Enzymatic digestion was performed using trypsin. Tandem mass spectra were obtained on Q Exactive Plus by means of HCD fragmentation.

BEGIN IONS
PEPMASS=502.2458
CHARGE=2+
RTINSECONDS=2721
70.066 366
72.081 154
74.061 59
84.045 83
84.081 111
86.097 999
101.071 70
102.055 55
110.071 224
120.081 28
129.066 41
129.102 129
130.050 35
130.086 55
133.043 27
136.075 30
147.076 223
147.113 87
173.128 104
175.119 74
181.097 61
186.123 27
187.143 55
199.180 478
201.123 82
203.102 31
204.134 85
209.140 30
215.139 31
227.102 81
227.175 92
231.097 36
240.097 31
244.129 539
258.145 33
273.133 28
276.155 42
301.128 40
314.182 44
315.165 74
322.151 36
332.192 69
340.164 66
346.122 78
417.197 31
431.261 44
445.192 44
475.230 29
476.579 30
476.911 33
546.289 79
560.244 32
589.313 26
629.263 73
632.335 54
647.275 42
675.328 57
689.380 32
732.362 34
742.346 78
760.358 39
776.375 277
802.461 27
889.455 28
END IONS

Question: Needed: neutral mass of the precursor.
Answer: Take the m/z, subtract 1.00728, multiply what remains by 2, and you get 1002.477 Da.

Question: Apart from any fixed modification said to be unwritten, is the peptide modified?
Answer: No modification to report.

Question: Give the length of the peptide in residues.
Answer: Number of residues: 9.

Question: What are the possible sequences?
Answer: TTHYGSLPQ
Assignment confidence: 0.99

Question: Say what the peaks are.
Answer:
70.066: Imm-P
74.061: a1
84.045: Imm-Q-17
86.097: Imm-L/I
101.071: Imm-Q
110.071: Imm-H
129.066: y1-18
130.050: y1-17
136.075: Imm-Y
147.076: y1
173.128: int. SL-28
201.123: int. SL
203.102: b2
227.102: y2-17
244.129: y2
258.145: int. GSL
273.133: int. HY-28
301.128: int. HY
322.151: b3-18
340.164: b3
560.244: b5
629.263: b6-18
647.275: b6
732.362: a7
742.346: b7-18
760.358: b7

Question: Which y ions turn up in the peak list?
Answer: y1 and y2.

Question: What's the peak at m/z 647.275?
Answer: It is b6 at m/z 647.275: the first 6 residues (TTHYGS), charge 1+.

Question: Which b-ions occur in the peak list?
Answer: b2, b3, b5, b6 and b7.

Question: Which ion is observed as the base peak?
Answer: mz=86.097; ion=Imm-L/I; description=the immonium ion of leucine or isoleucine